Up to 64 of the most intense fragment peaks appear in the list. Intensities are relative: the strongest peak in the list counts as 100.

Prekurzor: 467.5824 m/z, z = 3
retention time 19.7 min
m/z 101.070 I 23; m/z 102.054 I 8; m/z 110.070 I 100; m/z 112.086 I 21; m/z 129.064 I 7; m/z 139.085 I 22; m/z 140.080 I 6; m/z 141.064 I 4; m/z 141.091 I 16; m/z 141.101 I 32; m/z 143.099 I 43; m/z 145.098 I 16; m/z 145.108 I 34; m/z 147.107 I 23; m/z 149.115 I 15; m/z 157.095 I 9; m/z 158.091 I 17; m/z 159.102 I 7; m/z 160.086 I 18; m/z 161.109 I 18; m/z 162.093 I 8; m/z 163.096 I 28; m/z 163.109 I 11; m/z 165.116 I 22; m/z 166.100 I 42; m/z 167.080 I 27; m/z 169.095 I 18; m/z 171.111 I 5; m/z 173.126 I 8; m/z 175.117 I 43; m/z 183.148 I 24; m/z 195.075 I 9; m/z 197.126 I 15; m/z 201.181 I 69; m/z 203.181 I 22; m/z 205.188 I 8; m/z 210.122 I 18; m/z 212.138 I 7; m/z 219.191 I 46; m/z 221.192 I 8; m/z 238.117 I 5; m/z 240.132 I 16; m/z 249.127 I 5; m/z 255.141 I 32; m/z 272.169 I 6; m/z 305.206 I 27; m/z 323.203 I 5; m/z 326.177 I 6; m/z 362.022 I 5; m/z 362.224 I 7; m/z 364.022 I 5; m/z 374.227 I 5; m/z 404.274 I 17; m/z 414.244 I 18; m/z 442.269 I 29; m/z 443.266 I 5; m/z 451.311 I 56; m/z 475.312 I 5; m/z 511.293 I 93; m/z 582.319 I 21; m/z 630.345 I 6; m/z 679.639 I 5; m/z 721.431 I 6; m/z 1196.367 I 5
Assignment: (+304.21)-HAS(+79.97)PLPAAPR [0.99]
Monoisotopic mass: 1399.7280 Da
Mass error: -1.9 ppm
Explained intensity: 32%
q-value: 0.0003
Precursor neutral mass: 1399.725 Da
Residues the ladder does not order: A2-S3, P4-L5
Fragment annotation:
110.070,immonium H
112.086,immonium R-17
158.091,y1-17
175.117,y1
240.132,internal-PAA
255.141,y2-17
272.169,y2
326.177,y3-17
414.244,y4
442.269,b1
511.293,y5
582.319,b3-98
721.431,y7

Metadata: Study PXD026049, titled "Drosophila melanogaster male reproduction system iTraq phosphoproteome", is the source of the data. This one is from Drosophila melanogaster. Conditions of this sample: material: male reproductive system (testis, accessory gland, ejaculatory duct, ejaculatory bulb); extract: TiO2 phosphopeptide enrichment; mixed conditions: Wolbachia wMel-infected and uninfected males, 3 replicates each. Cleavage enzyme: trypsin. Mass spectrometer Q Exactive HF, fragmentation HCD.